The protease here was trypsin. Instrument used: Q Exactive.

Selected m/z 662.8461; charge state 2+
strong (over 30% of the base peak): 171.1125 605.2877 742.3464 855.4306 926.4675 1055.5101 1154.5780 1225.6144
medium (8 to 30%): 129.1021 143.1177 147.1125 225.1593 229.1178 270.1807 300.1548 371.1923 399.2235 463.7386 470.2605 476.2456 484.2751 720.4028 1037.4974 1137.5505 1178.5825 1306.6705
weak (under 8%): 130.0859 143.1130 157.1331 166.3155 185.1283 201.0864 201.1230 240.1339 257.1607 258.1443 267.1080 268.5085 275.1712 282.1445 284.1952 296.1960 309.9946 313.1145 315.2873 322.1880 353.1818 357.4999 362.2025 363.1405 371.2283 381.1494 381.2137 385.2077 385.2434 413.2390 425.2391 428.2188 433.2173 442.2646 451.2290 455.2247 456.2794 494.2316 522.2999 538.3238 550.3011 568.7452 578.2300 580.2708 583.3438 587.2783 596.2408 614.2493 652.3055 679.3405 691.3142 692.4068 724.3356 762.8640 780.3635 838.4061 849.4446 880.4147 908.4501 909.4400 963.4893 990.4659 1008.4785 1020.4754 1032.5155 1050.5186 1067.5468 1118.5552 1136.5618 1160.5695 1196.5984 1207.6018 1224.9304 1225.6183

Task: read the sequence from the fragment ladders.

Precursor: m/z 662.8461; charge: 2+; neutral mass: 1323.678 Da.

y series, read from the C-terminus, starting from water plus a proton (19.018):
y1 147.1125: +128.0947 = K
y2 275.1712: +128.0587 = Q
y3 362.2025: +87.0313 = S
y4 476.2456: +114.0431 = N
y5 605.2877: +129.0421 = E
y6 742.3464: +137.0587 = H
y7 855.4306: +113.0842 = L/I
y8 926.4675: +71.0369 = A
y9 1055.5101: +129.0426 = E
y10 1154.5780: +99.0679 = V
y11 1225.6183: +71.0403 = A
Step from the last y ion to MH+: 99.07 = V

Start at 1.007 (a proton) and follow the b series from the N-terminus:
b2 171.1125: +170.1052 = a gap that could be A + V, or G + L/I
b3 270.1807: +99.0682 = V
b4 399.2235: +129.0428 = E
b5 470.2605: +71.0370 = A
b6 583.3438: +113.0833 = L/I
b7 720.4028: +137.0590 = H
b8 849.4446: +129.0418 = E
b9 963.4893: +114.0447 = N
b10 1050.5186: +87.0293 = S
b11 1178.5825: +128.0639 = Q
Last b ion to MH+ minus water: 128.09 = K

We match the spectrum to VAVEALHENSQK, calculated mass 1323.678 Da. Note that the steps do not separate L from I.

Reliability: confident, 99%
Identified fragments:
ion	m/z
y1-H2O	129.1021
y1-NH3	130.0859
a2	143.1177
y1	147.1125
int(AL-CO)	157.1331
b2	171.1125
int(AL)	185.1283
int(EA)	201.0864
int(VE-CO)	201.1230
int(VE)	229.1178
y2-H2O	257.1607
y2-NH3	258.1443
int(HE)	267.1080
b3	270.1807
y2	275.1712
int(AVE-H2O)	282.1445
int(AVE)	300.1548
int(ALH)	322.1880
y3	362.2025
int(HEN-H2O)	363.1405
int(AVEA)	371.1923
a4	371.2283
int(HEN)	381.1494
b4-H2O	381.2137
b4	399.2235
int(VEAL)	413.2390
y7^2	428.2188
a5	442.2646
int(EALH)	451.2290
y8-NH3^2	455.2247
y8^2	463.7386
b5	470.2605
y4	476.2456
int(LHEN)	494.2316
b6	583.3438
y5-H2O	587.2783
y5	605.2877
a7	692.4068
b7	720.4028
y6-H2O	724.3356
y6	742.3464
y7-NH3	838.4061
b8	849.4446
y7	855.4306
y8-H2O	908.4501
y8-NH3	909.4400
y8	926.4675
b9	963.4893
b10-H2O	1032.5155
y9-H2O	1037.4974
b10	1050.5186
y9	1055.5101
y10-H2O	1136.5618
y10-NH3	1137.5505
y10	1154.5780
b11-H2O	1160.5695
b11	1178.5825
y11-H2O	1207.6018
y11	1225.6183